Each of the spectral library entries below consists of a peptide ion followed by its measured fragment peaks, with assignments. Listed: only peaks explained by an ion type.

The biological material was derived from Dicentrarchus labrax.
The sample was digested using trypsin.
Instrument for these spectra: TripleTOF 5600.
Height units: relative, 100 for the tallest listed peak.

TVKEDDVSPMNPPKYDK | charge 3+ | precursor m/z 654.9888
173.130=13% [a2]
292.162=10% [int KY]
374.204=13% [y6^2+]
486.233=10% [b9^2+]
545.266=35% [y9^2+]
601.292=19% [int PPKYD]
650.337=19% [y5]
688.303=13% [b6]
729.407=10% [y6-H2O]
747.405=100% [y6]
753.363=10% [y13^2+]
817.874=22% [y14^2+]
856.419=22% [b8-H2O]
861.439=45% [y7]
874.404=42% [b8]
881.912=19% [y15^2+]
992.472=10% [y8]
1072.493=10% [y9-NH3]
1089.537=22% [y9]
1102.492=10% [b10]
1176.538=16% [y10]
Probability: 99%